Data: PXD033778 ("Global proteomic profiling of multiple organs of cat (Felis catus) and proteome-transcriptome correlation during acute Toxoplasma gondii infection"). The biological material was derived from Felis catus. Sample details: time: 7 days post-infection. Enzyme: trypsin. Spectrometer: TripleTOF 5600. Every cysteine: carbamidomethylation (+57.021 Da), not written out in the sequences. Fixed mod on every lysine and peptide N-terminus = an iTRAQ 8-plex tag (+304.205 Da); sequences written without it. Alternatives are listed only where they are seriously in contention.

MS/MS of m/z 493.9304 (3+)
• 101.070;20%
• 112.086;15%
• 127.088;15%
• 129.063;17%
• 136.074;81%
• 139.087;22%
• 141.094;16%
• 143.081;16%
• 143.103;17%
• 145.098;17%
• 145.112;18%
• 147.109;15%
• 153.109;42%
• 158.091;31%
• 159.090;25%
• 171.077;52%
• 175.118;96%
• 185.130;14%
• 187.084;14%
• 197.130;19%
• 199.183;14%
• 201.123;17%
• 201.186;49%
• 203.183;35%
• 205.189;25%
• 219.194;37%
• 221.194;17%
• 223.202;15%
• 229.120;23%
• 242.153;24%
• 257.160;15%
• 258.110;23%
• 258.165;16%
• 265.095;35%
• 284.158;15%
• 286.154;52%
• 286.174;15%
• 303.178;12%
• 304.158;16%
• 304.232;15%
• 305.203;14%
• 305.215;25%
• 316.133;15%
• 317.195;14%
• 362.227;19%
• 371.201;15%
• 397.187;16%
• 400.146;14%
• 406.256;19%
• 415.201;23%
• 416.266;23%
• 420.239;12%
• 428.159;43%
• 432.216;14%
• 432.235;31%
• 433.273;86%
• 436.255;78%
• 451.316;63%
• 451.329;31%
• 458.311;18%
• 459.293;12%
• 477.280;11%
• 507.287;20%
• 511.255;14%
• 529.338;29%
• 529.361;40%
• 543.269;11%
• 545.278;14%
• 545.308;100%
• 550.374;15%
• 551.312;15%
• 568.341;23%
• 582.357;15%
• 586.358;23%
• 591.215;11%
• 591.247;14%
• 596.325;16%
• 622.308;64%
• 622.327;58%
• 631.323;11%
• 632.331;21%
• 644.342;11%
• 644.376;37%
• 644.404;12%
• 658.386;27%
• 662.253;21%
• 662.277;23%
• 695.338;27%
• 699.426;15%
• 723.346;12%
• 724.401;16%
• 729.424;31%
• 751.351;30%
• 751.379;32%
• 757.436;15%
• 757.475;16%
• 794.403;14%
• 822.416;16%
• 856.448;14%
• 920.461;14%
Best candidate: MADEAILQER [99%]
Mass error: -0.8 ppm | Explained intensity: 25% | Bonds covered: 9 of 9 | Taxon: Felis catus
Interpreted peaks: 175.118 is y1 | 304.158 is y2 | 432.216 is y3 | 545.308 is y4 | 658.386 is y5 | 729.424 is y6 | 436.255 is b1 | 507.287 is b2 | 622.308 is b3 | 751.351 is b4 | 158.091 is y1-NH3 | 286.154 is y2-H2O | 415.201 is y3-NH3 | 101.070 is imm. Q | 112.086 is imm. R-NH3